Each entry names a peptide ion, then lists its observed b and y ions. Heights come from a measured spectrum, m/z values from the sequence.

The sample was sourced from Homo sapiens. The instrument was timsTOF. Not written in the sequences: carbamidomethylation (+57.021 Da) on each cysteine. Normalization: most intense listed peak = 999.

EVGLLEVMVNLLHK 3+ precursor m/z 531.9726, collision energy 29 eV
286.140	739	b3+
477.284	910	y8++
512.308	503	b5+
624.383	390	y5+
683.400	999	y12++
723.451	699	y6+
854.492	374	y7+
953.560	666	y8+
1082.603	463	y9+

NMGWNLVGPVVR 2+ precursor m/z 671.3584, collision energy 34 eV
246.091	157	b2+
274.187	49	y2+
303.112	156	b3+
470.309	132	y4+
489.191	140	b4+
527.330	493	y5+
603.234	59	b5+
626.398	999	y6+
716.318	116	b6+
739.482	190	y7+
815.387	69	b7+
853.525	255	y8+
872.408	74	b8+
1039.605	102	y9+
1096.626	208	y10+
1227.667	27	y11+

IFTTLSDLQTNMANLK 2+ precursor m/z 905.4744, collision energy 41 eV
374.240	999	y3+
791.408	299	y7+
891.482	632	b8+
1019.541	212	b9+
1120.589	683	b10+

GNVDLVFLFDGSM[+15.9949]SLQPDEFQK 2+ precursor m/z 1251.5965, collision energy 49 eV
499.251	999	b5+
598.320	619	b6+
745.388	460	b7+
763.362	619	y6+
891.421	599	y7+
1005.540	809	b9+
1382.626	519	y12+